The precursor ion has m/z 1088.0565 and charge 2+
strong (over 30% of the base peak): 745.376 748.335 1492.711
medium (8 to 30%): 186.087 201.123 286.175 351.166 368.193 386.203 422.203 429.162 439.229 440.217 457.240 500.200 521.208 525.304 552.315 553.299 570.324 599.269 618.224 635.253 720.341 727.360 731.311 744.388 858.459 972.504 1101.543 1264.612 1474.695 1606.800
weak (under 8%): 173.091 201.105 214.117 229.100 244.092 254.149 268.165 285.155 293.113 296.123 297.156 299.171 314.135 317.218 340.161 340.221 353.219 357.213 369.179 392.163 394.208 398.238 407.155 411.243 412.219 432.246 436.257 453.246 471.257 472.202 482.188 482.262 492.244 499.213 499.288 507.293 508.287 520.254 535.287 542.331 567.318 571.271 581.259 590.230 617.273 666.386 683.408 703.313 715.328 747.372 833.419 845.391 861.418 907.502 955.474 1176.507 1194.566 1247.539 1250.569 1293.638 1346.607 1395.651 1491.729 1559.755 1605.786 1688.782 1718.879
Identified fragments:
ion	m/z
y3 +AVK	317.218
y4 +N[Deamidated]	432.246
y7 +PSE	745.376
y8 +L	858.459
y9 +N	972.504
y10 +E	1101.543
y11 +Y	1264.612
y12 +M	1395.651
y13 +P	1492.711
y14 +L	1605.786
y15 +L	1718.879
b2 +AN	186.087
b3 +V	285.155
b4 +T	386.203
b5 +A	457.240
b6 +L	570.324
b7 +L	683.408
y7-H2O	727.360
y9-NH3	955.474
y13-H2O	1474.695
b4-H2O	368.193
b4-NH3	369.179
b5-H2O	439.229
b5-NH3	440.217
b6-H2O	552.315
b6-NH3	553.299
b7-NH3	666.386
a6	542.331
int. TA	173.091
int. PM-CO	201.105
int. VT	201.123
int. NV	214.117
int. PM	229.100
int. EN	244.092
int. TAL-H2O	268.165
int. TAL	286.175
int. YE	293.113
int. PSE-H2O	296.123
int. PSE	314.135
int. PMY	392.163
int. YEN	407.155
int. NLPS	412.219
int. PSEN[Deamidated]	429.162
int. PSEN[Deamidated]A	500.200
int. PMYE	521.208
int. PSEN[Deamidated]AV	599.269
int. PMYEN	635.253
int. PMYENL	748.335
y14 13C	1606.800
Likeliest peptide: ANVTALLPMYENLPSEN[Deamidated]AVK
Reliability: very high
Modifications: deamidation on N17 | Elemental formula: C96H155N23O32S | Theoretical neutral mass: 2174.0929 Da | Matched intensity: 70% | Cleavages seen: 14 of 19 | Precursor neutral mass: 2174.098 Da

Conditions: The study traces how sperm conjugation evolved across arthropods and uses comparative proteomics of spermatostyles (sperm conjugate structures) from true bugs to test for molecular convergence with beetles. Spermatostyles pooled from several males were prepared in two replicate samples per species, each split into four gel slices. Digestion: trypsin. Tandem mass spectra were obtained on Orbitrap Fusion Lumos.